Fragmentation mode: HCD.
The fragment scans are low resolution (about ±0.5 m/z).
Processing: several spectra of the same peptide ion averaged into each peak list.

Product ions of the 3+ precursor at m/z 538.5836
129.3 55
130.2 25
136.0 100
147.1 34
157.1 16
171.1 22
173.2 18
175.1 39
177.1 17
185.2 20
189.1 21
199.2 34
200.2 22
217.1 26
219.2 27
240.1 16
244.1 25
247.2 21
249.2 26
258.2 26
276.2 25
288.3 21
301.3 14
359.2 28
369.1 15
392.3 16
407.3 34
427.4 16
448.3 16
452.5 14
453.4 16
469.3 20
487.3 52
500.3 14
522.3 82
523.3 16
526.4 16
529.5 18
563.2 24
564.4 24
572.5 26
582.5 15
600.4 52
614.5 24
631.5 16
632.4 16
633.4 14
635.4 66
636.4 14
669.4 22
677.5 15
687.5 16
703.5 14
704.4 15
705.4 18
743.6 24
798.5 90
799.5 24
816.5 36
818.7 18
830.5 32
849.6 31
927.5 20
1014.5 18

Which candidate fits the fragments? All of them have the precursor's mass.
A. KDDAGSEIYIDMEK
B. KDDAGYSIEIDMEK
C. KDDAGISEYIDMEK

Best fit: C
b and y ion matches: 14 for A, 12 for B and 17 for C.

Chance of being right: 99%
Explained peaks:
- imm. Y, 136.0
- y6, 798.5
- y4, 522.3
- y5, 635.4
- b5, 487.3
- b6, 600.4
- b8, 816.5
- y3, 407.3
- y1, 147.1
- b3, 359.2
- y2, 276.2
- b2 or b5^2+, 244.1
- y13^2+, 743.6
- y6 M+1, 799.5
- b7-H2O, 669.4
- b5-H2O, 469.3
- y7, 927.5
- y8, 1014.5
- b7, 687.5
- y4 M+1, 523.3
- y5 M+1, 636.4